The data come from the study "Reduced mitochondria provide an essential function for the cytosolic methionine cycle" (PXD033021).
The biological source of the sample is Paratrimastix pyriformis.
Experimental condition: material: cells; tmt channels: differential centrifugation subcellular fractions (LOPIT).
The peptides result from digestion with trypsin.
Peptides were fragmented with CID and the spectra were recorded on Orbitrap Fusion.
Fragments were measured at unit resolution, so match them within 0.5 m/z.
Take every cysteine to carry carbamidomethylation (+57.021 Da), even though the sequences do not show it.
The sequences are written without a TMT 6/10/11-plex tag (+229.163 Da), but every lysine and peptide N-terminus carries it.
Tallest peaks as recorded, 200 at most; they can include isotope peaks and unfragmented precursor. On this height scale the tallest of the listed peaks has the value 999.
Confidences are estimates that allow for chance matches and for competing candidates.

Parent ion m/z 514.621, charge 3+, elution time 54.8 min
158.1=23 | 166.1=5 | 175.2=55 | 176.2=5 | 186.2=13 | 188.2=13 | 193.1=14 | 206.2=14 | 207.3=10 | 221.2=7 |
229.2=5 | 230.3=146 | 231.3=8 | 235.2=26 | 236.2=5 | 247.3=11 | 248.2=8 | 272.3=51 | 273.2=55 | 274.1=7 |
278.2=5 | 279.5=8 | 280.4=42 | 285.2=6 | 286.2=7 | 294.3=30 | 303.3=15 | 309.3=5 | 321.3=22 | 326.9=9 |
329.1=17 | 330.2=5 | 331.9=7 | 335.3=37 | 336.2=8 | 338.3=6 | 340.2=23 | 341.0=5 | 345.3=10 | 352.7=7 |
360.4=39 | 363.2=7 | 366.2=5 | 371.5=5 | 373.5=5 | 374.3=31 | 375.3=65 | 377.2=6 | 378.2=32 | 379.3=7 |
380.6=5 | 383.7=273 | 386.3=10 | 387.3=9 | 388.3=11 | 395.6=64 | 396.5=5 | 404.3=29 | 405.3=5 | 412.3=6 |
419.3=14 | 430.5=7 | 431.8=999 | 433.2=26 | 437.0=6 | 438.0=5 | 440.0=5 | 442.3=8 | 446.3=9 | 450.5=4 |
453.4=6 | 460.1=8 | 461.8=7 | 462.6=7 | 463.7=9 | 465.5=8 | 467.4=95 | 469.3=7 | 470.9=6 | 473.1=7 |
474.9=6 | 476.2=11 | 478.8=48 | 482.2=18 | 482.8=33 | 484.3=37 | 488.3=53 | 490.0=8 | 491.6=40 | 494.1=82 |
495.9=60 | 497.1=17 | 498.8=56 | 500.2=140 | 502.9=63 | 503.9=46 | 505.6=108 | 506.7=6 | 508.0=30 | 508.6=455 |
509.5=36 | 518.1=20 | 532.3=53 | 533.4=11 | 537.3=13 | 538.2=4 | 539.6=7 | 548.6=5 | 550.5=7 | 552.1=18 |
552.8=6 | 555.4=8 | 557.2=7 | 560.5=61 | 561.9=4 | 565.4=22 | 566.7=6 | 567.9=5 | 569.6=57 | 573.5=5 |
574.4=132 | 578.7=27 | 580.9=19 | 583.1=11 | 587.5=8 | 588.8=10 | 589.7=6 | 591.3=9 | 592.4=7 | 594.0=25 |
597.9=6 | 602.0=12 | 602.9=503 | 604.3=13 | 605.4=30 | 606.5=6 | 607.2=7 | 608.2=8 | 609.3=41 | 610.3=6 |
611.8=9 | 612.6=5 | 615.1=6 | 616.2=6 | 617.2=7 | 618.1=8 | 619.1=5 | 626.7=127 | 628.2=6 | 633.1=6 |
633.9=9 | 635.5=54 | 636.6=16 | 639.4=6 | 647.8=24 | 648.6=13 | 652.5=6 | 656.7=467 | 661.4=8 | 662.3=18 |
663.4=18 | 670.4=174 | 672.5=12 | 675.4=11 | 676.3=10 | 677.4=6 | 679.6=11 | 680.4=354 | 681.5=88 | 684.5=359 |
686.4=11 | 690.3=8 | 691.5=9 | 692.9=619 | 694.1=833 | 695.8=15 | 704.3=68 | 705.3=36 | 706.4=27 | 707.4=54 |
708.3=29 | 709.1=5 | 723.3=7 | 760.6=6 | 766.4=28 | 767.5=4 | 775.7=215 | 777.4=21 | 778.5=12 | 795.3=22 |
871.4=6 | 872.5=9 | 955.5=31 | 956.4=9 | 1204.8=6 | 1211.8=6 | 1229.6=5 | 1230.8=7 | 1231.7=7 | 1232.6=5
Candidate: KCDATLGYR
How sure: very high
Runners-up: -
Mods: only the fixed ones; Elemental formula: C61[13C]8H114N16[15N]2O19S; Calculated monoisotopic mass: 1540.8437 Da; Share of listed intensity explained: 34%; Bonds covered: 7 of 8; Order not fixed by the main ion series: C2-D3
Ions assigned:
y(3): 395.6
y(4): 508.6
y(6): 680.4
y(8): 955.5
b(3)++: 431.8
b(4)++: 467.4
b(5)++: 518.1
b(6)++: 574.4
b(7)++: 602.9
b(8)++: 684.5
y(3) isotope: 396.5
y(4) isotope: 509.5
y(6) isotope: 681.5
y(8) isotope: 956.4